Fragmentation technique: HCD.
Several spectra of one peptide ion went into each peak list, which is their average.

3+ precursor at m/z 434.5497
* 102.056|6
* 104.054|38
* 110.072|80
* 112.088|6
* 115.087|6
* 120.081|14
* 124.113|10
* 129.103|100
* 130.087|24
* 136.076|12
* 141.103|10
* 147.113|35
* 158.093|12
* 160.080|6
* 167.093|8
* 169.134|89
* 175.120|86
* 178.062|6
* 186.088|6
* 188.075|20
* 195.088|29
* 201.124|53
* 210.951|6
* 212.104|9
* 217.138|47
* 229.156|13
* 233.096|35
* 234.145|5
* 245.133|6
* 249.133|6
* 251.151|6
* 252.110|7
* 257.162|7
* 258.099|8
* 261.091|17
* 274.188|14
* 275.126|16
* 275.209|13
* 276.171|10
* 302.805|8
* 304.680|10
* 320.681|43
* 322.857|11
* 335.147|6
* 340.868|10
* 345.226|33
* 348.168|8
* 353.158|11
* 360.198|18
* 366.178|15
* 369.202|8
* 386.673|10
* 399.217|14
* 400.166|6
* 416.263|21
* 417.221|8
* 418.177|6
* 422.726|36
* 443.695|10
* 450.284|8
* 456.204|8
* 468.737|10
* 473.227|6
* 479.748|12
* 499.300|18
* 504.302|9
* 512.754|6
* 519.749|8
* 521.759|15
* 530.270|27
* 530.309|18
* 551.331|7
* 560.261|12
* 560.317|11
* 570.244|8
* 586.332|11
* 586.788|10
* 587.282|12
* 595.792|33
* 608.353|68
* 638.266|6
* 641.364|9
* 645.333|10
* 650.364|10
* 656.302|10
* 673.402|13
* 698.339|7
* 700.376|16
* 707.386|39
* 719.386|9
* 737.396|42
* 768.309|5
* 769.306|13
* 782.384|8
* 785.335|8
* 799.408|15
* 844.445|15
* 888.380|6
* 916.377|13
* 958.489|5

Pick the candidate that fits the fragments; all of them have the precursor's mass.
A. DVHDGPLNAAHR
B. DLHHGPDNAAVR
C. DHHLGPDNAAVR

B, sequence DLHHGPDNAAVR. Count of matched b and y ions: 1 for A, 12 for B and 10 for C.

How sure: 99%
Ions assigned: 110.072 (Imm-H), 112.088 (Imm-R-NH3), 158.093 (y(1)-NH3), 175.120 (y(1)), 201.124 (a(2)), 257.162 (y(2)-NH3), 274.188 (y(2)), 345.226 (y(3)), 348.168 (b(3)-H2O), 366.178 (b(3)), 386.673 (b(7)²⁺), 416.263 (y(4)), 443.695 (b(8)²⁺), 468.737 (y(9)²⁺), 530.309 (y(5)), 560.261 (b(5)), 645.333 (y(6)), 782.384 (y(8)-NH3), 799.408 (y(8))